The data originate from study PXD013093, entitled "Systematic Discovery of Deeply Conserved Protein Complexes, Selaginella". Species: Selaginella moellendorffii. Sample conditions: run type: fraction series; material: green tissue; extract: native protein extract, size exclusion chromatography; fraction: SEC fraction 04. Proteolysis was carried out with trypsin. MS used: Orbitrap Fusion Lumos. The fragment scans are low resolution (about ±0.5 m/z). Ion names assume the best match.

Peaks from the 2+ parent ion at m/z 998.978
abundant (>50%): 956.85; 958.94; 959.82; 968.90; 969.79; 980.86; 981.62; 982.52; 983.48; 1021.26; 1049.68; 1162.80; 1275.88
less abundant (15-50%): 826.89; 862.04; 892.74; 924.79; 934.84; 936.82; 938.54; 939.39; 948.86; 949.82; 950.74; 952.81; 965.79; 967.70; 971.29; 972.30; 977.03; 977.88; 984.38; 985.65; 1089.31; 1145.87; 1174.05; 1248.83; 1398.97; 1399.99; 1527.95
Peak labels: 981.62 -> y9 | 1398.97 -> y12 | 1527.95 -> y13 | 1145.87 -> b10 | 982.52 -> y9 13C | 1399.99 -> y12 13C
Leading candidate: LGADLEAQW[+31.9898]EASLAAYEK (confidence 25%); or none of these (confidence 75%)
Neutral mass: 1995.941 Da